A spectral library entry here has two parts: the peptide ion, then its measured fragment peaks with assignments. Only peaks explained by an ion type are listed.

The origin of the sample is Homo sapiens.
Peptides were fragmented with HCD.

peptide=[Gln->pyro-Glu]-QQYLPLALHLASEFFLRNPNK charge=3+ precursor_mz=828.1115
110.0717 18 immonium H
120.0810 14 immonium F
129.1023 6 y1-18
130.0865 2 y1-17
136.0758 100 immonium Y
147.1127 3 y1
183.1493 12 internal-LP-28
185.1286 2 internal-LA
211.1442 13 internal-LP
212.1033 7 a2
222.0873 3 b2-18
223.1553 8 internal-LH-28
240.0979 34 b2
251.1503 16 internal-LH
282.1812 25 internal-PLA
322.1873 9 internal-ALH
358.2080 5 y3
364.2344 3 internal-LHL
375.1663 17 a3
395.2655 8 internal-LPLA
403.1612 38 b3
435.2696 4 internal-LALH
472.2529 3 y4
516.2447 3 b4
532.3245 12 internal-PLALH
628.3510 4 y5
645.4089 8 internal-PLALHL
718.3861 3 y12^2
741.4349 3 y6
778.4051 2 y13-17^2
786.9205 5 y13^2
871.4751 2 y7-17
878.9807 2 y15^2
879.4770 3 y15^2 13C
888.5059 5 y7
975.5401 3 y17-17^2
984.0471 14 y17^2
1018.5465 2 y8-17
1035.5741 6 y8
1164.6152 2 y9
1165.6140 3 y9 13C
1234.6233 3 y10-17
1251.6473 10 y10
1305.6653 5 y11-17
1322.6866 20 y11
1435.7712 9 y12
1572.8314 7 y13
Estimated confidence: 0.99

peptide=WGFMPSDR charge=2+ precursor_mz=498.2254
104.0533 5 immonium M
112.0873 3 immonium R-17
120.0811 57 immonium F
158.0927 3 y1-17
159.0919 63 immonium W
175.1192 33 y1
237.6192 4 y4^2
244.1083 28 b2
290.1458 2 y2
377.1786 3 y3
391.1762 15 b3
456.2198 3 y4-18
457.2043 16 y4-17
474.2308 74 y4
489.7107 100 precursor-17^2
605.2708 33 y5
752.3396 30 y6
809.3607 72 y7
Estimated confidence: 0.99

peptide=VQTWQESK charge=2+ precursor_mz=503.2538
129.1022 4 y1-18
130.0860 2 y1-17
147.1126 3 y1
159.0913 4 immonium W
200.1389 3 a2
211.1074 17 b2-17
216.1340 2 y2-18
228.1339 27 b2
230.1139 2 internal-QT
234.1444 13 y2
258.1084 6 internal-QE
260.1386 3 internal-TW-28
288.1339 5 internal-TW
311.1704 2 b3-18
315.1447 2 internal-WQ
329.1815 4 b3
330.6539 2 y5-17^2
339.1656 2 y5^2
345.1385 2 internal-QES
345.1757 8 y3-18
363.1868 9 y3
416.1917 5 internal-QTW
444.7133 19 y7-18^2
473.2348 6 y4-18
474.2188 10 y4-17
491.2451 15 y4
494.2472 6 precursor-18^2
545.2339 5 internal-TWQE
677.3240 22 y5
760.3583 5 y6-18
761.3495 3 y6-17
778.3712 100 y6
888.4186 5 y7-18
889.4029 21 y7-17
906.4299 9 y7
Estimated confidence: 0.99